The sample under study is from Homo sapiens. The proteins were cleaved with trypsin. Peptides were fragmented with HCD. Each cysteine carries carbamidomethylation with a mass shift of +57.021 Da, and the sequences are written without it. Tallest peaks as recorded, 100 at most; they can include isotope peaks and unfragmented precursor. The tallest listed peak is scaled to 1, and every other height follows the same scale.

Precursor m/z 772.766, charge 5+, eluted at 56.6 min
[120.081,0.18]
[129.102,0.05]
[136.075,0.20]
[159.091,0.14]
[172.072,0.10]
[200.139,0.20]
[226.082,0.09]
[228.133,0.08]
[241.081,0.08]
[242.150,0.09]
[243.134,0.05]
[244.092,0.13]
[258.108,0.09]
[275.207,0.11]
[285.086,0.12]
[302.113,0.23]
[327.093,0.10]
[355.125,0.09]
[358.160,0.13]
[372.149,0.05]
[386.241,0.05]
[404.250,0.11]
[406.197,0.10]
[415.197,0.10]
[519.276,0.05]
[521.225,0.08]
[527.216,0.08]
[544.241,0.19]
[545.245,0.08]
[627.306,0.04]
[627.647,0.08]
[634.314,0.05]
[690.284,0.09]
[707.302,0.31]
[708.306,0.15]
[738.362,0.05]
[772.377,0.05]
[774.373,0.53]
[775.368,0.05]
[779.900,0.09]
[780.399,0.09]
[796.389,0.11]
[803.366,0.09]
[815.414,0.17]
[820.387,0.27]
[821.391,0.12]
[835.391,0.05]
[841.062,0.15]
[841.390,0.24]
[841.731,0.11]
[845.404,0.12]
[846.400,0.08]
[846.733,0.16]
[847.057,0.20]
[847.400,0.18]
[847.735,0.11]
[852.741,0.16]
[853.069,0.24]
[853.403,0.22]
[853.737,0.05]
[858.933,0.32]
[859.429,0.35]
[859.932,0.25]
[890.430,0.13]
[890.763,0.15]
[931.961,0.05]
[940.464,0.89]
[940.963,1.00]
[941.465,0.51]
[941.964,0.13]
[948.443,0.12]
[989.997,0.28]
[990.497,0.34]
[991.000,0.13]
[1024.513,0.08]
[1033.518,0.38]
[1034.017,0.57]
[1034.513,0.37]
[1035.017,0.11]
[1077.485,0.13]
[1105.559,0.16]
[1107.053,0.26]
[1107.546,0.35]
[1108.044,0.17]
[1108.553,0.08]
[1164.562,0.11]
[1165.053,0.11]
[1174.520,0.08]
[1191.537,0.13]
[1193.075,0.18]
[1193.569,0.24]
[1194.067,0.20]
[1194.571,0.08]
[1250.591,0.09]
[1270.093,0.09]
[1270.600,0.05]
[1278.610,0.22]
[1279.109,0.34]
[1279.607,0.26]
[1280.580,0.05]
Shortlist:
1. WDLEYLQENIGNGDFSVYSASTHKFLYYDEKK [0.99]
Modifications: none | Molecular formula: C178H251N41O56 | Calculated monoisotopic mass: 3858.8053 Da | Organism: Homo sapiens | Neutral mass: 3858.794 Da | Order not shown by the fragments: W1-D2, G11-N12, S21-K24, F25-L26
Fragment ions:
m/z 275.21: y2
m/z 404.25: y3
m/z 519.28: y4
m/z 845.40: y6
m/z 1105.56: y8
m/z 779.90: y12++
m/z 815.41: y13++
m/z 858.93: y14++
m/z 940.46: y15++
m/z 627.31: y15+++
m/z 990.00: y16++
m/z 1033.52: y17++
m/z 1107.05: y18++
m/z 738.36: y18+++
m/z 1164.56: y19++
m/z 1193.08: y20++
m/z 1278.61: y22++
m/z 852.74: y22+++
m/z 890.43: y23+++
m/z 302.11: b2
m/z 415.20: b3
m/z 544.24: b4
m/z 707.30: b5
m/z 820.39: b6
m/z 948.44: b7
m/z 1077.49: b8
m/z 1191.54: b9
m/z 129.10: y1-H2O
m/z 386.24: y3-H2O
m/z 931.96: y15-NH3++
m/z 1024.51: y17-H2O++
m/z 1270.09: y22-NH3++
m/z 1174.52: b9-NH3
m/z 172.07: internal GN
m/z 200.14: internal NI-CO
m/z 226.08: internal EN-H2O
m/z 228.13: internal NI
m/z 242.15: internal LQ
m/z 243.13: internal LE
m/z 244.09: internal EN
m/z 258.11: internal QE
m/z 358.16: internal DLE
m/z 372.15: internal QEN
m/z 406.20: internal LEY
m/z 521.23: internal DLEY
m/z 120.08: imm F
m/z 136.08: imm Y
m/z 159.09: imm W
m/z 545.25: b4 isotope
m/z 627.65: y15+++ isotope
m/z 708.31: b5 isotope
m/z 780.40: y12++ isotope
m/z 821.39: b6 isotope
m/z 853.07: y22+++ isotope
m/z 853.40: y22+++ 2nd isotope
m/z 853.74: y22+++ 3rd isotope
m/z 859.43: y14++ isotope
m/z 859.93: y14++ 2nd isotope
m/z 890.76: y23+++ isotope
m/z 940.96: y15++ isotope
m/z 941.47: y15++ 2nd isotope
m/z 941.96: y15++ 3rd isotope
m/z 990.50: y16++ isotope
m/z 991.00: y16++ 2nd isotope
m/z 1034.02: y17++ isotope
m/z 1034.51: y17++ 2nd isotope
m/z 1035.02: y17++ 3rd isotope
m/z 1107.55: y18++ isotope
m/z 1108.04: y18++ 2nd isotope
m/z 1108.55: y18++ 3rd isotope
m/z 1193.57: y20++ isotope
m/z 1194.07: y20++ 2nd isotope
m/z 1194.57: y20++ 3rd isotope
m/z 1270.60: y22-NH3++ isotope
m/z 1279.11: y22++ isotope
m/z 1279.61: y22++ 2nd isotope